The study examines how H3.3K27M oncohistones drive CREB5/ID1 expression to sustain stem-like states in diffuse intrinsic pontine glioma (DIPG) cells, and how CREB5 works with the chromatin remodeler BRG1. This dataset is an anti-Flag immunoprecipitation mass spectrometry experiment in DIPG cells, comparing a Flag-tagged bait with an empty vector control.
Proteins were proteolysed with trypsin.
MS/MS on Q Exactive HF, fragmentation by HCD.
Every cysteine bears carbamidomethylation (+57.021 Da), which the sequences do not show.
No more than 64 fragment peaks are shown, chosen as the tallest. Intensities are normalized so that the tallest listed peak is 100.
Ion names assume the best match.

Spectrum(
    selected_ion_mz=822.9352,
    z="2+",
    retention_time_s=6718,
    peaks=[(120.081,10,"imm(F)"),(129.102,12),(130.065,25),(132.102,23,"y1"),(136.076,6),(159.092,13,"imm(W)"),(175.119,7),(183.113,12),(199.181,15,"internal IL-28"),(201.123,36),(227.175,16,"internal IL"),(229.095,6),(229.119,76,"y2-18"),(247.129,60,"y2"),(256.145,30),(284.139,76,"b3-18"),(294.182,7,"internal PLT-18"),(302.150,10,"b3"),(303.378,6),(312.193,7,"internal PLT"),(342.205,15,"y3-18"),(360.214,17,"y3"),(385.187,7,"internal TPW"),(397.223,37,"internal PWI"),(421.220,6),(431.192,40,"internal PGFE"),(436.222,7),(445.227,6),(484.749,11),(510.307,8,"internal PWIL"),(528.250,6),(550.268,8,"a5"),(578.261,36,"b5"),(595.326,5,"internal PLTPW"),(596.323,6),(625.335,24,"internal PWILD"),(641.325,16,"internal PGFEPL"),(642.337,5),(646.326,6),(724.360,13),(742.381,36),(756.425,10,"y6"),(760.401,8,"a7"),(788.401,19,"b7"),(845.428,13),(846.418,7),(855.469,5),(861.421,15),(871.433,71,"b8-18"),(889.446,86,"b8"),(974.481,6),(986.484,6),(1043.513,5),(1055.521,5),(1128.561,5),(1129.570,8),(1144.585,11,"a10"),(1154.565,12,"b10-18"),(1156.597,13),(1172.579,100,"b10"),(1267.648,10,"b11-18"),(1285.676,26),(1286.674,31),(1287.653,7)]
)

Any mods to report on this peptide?
None.

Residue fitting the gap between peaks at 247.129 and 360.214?
Gap 113.085: leucine or isoleucine (L/I), residue mass 113.084.

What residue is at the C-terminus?
L/I = leucine or isoleucine.

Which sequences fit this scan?
1. FPGFEPLTPWILDL (98%)

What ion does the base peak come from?
The ion observed at m/z 1172.579 is b10. It represents the first 10 residues (FPGFEPLTPW), charge 1+.

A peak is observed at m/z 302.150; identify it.
Identity of m/z 302.150: b3 - the first 3 residues (FPG), charge 1+.